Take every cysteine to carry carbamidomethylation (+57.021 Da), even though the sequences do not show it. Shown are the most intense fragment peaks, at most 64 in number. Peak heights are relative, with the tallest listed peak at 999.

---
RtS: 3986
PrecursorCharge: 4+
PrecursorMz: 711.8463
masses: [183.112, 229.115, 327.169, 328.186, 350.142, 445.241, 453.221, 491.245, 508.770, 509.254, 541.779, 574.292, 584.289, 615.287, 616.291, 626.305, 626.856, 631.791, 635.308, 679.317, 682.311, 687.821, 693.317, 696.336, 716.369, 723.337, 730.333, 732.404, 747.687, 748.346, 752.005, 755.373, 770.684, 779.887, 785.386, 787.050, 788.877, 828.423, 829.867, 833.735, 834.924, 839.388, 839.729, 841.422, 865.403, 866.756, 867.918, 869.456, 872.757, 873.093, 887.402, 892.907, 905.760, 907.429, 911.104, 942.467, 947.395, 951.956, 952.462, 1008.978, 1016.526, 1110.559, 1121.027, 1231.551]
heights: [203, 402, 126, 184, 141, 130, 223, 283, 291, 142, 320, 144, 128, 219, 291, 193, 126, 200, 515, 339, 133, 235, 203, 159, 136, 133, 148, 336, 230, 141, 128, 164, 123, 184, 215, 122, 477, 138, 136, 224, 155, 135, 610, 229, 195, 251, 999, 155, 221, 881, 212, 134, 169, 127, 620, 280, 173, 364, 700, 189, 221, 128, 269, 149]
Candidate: LDVYLSHNPAGTSVQN(+0.98)MFHWTQAVK
Conf.: 0.80
Next best: LDVYLSHNPAGTSVQ(+0.98)NMFHWTQAVK (0.15)
The fragments leave the site open.
Protein match: Gastric triacylglycerol lipase (LIPF, P07098)
Residues: 275-299
Taxon: Homo sapiens
Precursor neutral mass: 2843.356 Da
What each peak is for the leading candidate:
b2: 229.12
b3: 328.19
b4: 491.25
y8^2+: 508.77
y9^2+: 574.29
b11^2+: 584.29
b12-NH3^2+: 626.31
y10^2+: 631.79
y6: 732.40
y20^3+: 747.69
y13-H2O^2+: 779.89
y21^3+: 785.39
y13^2+: 788.88
b7: 828.42
y22^3+: 839.73
y15^2+: 867.92
y7: 869.46
y23^3+: 872.76
y24^3+: 911.10
b8: 942.47
y17^2+: 951.96
y17^2+ M+1: 952.46
y18^2+: 1008.98
y8: 1016.53
b10: 1110.56
y20^2+: 1121.03

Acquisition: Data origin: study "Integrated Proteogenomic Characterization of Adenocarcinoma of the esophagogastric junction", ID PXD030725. The sample was obtained from Homo sapiens. Conditions of this sample: material: esophagogastric junction tissue. The proteins had been digested by trypsin. Note that the instrument was autoflex.